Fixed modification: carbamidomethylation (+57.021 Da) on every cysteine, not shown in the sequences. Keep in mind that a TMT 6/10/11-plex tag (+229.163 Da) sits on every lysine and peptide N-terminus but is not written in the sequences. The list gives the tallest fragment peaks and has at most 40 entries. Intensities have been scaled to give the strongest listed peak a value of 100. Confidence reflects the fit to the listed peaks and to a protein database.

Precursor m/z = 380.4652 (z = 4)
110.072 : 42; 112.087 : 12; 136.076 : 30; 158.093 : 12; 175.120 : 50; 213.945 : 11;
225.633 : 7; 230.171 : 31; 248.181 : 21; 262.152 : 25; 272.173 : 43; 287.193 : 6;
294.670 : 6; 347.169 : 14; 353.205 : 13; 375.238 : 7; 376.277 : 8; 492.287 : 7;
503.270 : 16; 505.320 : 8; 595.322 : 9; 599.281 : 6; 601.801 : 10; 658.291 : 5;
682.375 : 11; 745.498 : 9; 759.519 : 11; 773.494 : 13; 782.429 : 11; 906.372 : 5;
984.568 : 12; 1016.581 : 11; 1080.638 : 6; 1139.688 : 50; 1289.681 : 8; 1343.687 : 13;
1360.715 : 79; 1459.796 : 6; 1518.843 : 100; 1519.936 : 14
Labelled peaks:
175.120: y1
347.169: y3
503.270: y4
287.193: b1
773.494: b3
1016.581: b6
158.093: y1-NH3
658.291: y6-NH3
745.498: a3
1518.843: prec
112.087: imm R-NH3
230.171: whole tag
Candidate sequences:
1. GEKAGDRGDR	0.99
Elemental formula: C56[13C]8H109N19[15N]2O21 | Calculated monoisotopic mass: 1517.8316 Da | Matched intensity: 37% | Backbone bonds with an ion: 5 of 9 | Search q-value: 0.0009 | Protein: Eukaryotic translation initiation factor 4 gamma 1 (EIF4G1, Q04637) | Protein's organism: Homo sapiens

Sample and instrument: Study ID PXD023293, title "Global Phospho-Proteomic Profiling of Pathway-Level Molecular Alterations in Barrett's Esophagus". The analysed material came from Homo sapiens. Experimental condition: material: esophageal biopsy; multiplexed: Barrett's esophagus, paired adjacent normal and non-Barrett's control biopsies. Enzyme: trypsin. The data come from Q Exactive HF-X. Fragments with a clear isotope pattern were recalculated as singly charged ions.